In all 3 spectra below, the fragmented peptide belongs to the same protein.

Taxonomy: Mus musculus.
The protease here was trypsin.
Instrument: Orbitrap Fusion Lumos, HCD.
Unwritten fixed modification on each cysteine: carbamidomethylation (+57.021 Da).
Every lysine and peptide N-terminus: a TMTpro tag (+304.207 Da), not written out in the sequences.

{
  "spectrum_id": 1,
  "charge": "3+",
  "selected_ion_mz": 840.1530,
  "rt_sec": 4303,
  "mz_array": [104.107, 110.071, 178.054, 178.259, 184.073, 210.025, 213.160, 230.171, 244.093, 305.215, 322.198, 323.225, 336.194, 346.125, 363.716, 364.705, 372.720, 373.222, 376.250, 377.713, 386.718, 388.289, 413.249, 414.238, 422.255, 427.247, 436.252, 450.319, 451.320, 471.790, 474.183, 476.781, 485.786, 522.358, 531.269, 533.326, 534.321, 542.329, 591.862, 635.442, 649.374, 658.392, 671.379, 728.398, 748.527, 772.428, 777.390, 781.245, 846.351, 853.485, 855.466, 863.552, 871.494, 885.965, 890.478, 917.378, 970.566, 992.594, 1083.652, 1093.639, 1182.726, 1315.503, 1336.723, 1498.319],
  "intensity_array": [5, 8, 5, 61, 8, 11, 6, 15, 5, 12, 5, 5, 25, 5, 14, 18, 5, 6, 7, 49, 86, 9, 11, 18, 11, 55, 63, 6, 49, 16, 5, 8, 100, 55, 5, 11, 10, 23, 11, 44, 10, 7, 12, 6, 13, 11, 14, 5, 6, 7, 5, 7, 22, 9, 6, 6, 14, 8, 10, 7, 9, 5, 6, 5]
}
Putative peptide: ATGHTVVLVDQTEDILAK, confident, 99%
Ions assigned: 485.786 -> b7²⁺, 386.718 -> b5²⁺, 436.252 -> b6²⁺, 427.247 -> b6-H2O²⁺, 522.358 -> y2, 451.320 -> y1, 377.713 -> b5-H2O²⁺, 635.442 -> y3, 336.194 -> b4²⁺, 542.329 -> b8²⁺, 871.494 -> b6, 970.566 -> b7, 748.527 -> y4, 305.215 -> intact tag, 671.379 -> b4, 772.428 -> b5, 591.862 -> b9²⁺, 533.326 -> b8-H2O²⁺, 649.374 -> b10²⁺, 534.321 -> b3, 1083.652 -> b8, 1182.726 -> b9, 885.965 -> b14²⁺, 992.594 -> y6, 476.781 -> b7-H2O²⁺, 110.071 -> Imm-H, 376.250 -> b1, 1093.639 -> y7, 863.552 -> y5, 853.485 -> b6-H2O, 1336.723 -> y9, 213.160 -> internal VL, 244.093 -> internal DQ, 346.125 -> internal TED, 474.183 -> internal DQTE

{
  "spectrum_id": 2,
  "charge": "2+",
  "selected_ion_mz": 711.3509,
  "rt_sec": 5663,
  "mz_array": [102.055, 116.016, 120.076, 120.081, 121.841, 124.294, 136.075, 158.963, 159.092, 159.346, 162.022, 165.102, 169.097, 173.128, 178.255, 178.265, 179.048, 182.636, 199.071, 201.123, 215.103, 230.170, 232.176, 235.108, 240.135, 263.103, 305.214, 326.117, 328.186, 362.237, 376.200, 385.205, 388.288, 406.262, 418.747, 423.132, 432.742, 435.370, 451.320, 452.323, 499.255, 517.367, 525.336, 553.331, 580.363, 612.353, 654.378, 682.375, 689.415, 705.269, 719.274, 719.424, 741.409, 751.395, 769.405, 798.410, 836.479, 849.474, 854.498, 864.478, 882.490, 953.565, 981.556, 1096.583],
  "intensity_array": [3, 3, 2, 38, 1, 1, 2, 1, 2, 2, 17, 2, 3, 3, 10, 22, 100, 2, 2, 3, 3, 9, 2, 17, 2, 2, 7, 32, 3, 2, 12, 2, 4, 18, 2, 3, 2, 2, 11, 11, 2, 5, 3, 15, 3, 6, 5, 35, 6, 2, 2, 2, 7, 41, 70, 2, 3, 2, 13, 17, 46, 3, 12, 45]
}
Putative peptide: TFESLVDFC, confident, 99%
Ions assigned: 179.048 -> y1, 769.405 -> b4, 882.490 -> b5, 1096.583 -> b7, 751.395 -> b4-H2O, 120.081 -> Imm-F, 682.375 -> b3, 326.117 -> y2, 406.262 -> b1, 235.108 -> internal DF-CO, 864.478 -> b5-H2O, 553.331 -> b2, 854.498 -> a5, 981.556 -> b6, 741.409 -> a4, 305.214 -> intact tag, 654.378 -> a3, 201.123 -> internal SL, 525.336 -> a2, 423.132 -> y3-H2O, 215.103 -> internal VD, 953.565 -> a6, 328.186 -> internal LVD, 102.055 -> Imm-E, 173.128 -> internal SL-CO, 263.103 -> internal DF

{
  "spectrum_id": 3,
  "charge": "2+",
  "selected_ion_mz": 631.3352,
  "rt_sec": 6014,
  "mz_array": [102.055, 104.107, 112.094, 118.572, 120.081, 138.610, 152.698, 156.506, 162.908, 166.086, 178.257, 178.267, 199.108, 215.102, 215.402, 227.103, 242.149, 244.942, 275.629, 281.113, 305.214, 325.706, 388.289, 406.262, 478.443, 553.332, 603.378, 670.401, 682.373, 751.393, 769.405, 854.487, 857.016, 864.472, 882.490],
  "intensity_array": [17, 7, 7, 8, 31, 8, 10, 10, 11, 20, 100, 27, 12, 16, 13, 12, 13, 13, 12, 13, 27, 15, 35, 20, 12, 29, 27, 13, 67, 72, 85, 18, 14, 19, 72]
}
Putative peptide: TFESLVDF, confident, 99%
Ions assigned: 769.405 -> b4, 751.393 -> b4-H2O, 882.490 -> b5, 682.373 -> b3, 120.081 -> Imm-F, 553.332 -> b2, 305.214 -> intact tag, 406.262 -> b1, 166.086 -> y1, 864.472 -> b5-H2O, 102.055 -> Imm-E, 215.102 -> internal VD, 281.113 -> y2

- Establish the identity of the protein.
  Hydroxyacyl-coenzyme A dehydrogenase, mitochondrial (Hadh, Q61425).

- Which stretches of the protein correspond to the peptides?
  ATGHTVVLVDQTEDILAK (48-65), TFESLVDF (193-200), TFESLVDFC (193-201).

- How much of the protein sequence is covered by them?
  Coverage: 27 of 314 residues, 9%.